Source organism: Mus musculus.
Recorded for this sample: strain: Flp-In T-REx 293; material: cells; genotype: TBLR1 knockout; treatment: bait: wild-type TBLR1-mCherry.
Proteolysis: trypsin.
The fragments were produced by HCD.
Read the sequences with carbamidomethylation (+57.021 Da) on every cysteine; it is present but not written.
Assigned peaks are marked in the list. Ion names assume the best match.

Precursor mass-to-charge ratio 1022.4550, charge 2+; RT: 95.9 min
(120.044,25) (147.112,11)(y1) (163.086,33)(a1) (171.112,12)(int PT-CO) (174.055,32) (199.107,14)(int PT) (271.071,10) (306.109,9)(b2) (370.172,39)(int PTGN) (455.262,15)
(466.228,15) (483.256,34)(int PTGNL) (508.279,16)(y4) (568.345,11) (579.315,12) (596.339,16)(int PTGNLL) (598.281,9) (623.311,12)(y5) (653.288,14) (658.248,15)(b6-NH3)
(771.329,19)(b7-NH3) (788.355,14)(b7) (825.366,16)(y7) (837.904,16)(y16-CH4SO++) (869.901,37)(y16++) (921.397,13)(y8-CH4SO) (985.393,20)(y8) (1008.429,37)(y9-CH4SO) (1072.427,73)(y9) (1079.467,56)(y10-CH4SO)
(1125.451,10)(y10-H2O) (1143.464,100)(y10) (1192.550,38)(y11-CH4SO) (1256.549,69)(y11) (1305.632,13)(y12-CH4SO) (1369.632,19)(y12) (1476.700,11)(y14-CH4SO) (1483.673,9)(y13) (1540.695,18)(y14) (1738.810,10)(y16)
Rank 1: W(kyn)DPTGNLLASCSDDM(ox)TLK, probability 90%
PTMs: oxidation to kynurenine on W1 and oxidation on M15 | Matched intensity: 85% | Backbone bonds with an ion: 12 of 17 | Order taken from the database: W1-D2, P3-T4, S12-D13, M15-L17